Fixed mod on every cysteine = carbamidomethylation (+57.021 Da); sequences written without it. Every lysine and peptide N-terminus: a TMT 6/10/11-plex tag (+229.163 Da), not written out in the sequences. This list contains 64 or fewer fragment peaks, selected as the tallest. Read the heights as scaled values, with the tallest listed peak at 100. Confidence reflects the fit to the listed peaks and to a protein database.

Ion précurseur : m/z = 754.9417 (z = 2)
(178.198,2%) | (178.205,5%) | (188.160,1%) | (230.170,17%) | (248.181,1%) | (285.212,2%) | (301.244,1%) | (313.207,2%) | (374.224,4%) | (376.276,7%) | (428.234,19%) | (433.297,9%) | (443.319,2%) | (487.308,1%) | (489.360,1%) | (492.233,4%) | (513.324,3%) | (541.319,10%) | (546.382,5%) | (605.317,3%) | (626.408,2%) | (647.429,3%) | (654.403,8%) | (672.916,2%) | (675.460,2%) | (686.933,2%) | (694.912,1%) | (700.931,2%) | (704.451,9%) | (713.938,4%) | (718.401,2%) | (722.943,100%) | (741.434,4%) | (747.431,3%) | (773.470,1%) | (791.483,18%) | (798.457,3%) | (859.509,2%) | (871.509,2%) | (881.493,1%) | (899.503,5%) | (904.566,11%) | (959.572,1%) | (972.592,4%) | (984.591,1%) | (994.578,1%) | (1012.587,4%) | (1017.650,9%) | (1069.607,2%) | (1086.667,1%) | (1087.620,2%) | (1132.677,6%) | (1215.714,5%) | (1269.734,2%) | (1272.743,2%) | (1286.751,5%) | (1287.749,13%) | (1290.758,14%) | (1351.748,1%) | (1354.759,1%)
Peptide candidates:
1. M(ox)DIISGTLGK (prob. 0.99)
Chemical formula: C60[13C]8H119N13[15N]2O20S
Precursor error: +0.2 ppm
Residues whose order the peaks leave open: none
What each peak is: 230.170: whole tag; 376.276: y1; 428.234: b2-CH4SO; 433.297: y2; 492.233: b2; 541.319: b3-CH4SO; 546.382: y3; 605.317: b3; 647.429: y4; 654.403: b4-CH4SO; 704.451: y5; 718.401: b4; 722.943: p-CH4SO²⁺; 741.434: b5-CH4SO; 773.470: y6-H2O; 791.483: y6; 798.457: b6-CH4SO; 899.503: b7-CH4SO; 904.566: y7; 1012.587: b8-CH4SO; 1017.650: y8; 1069.607: b9-CH4SO; 1132.677: y9

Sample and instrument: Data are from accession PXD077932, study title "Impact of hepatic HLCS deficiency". The origin of the sample is Mus musculus. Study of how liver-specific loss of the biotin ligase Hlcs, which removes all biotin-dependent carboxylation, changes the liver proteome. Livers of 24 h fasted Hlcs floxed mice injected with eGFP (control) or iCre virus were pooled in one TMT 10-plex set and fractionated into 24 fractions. Recorded for this sample: run type: fraction series; material: liver; genotype: Hlcs floxed; time: 24 h fasted; tmt mix: eGFP-injected control and iCre-injected Hlcs liver knockout; fraction: 10. Cleaved with trypsin. The instrument in this experiment was Orbitrap Fusion Lumos; ions were fragmented by HCD.